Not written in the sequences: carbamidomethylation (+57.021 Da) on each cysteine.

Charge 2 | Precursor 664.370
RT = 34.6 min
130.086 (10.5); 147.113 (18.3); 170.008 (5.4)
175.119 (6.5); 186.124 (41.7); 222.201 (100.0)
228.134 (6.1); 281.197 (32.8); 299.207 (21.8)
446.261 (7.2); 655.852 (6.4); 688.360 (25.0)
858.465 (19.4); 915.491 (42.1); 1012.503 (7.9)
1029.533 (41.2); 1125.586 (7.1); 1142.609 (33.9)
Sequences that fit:
1. GKLNGGINQEGIK, 99%
Calculated monoisotopic mass: 1326.7256 Da | Cleavages seen: 7 of 12 | From protein: Non-cyanogenic beta-glucosidase (KK1_013864, A0A151SUJ6) | Species: Cajanus cajan
Fragment ions: 147.113: y1+, 446.261: y4+, 688.360: y6+, 858.465: y8+, 915.491: y9+, 1029.533: y10+, 1142.609: y11+, 186.124: b2+, 299.207: b3+, 130.086: y1-NH3+, 1012.503: y10-NH3+, 1125.586: y11-NH3+, 281.197: b3-H2O+, 655.852: precursor-NH3++, 228.134: internal-LN

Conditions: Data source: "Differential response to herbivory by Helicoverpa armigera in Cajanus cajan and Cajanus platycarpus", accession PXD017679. The sample was sourced from Cajanus cajan. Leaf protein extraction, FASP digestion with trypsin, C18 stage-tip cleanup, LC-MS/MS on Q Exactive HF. The sample: material: leaf. The digest was prepared with trypsin. The instrument used was Q Exactive HF.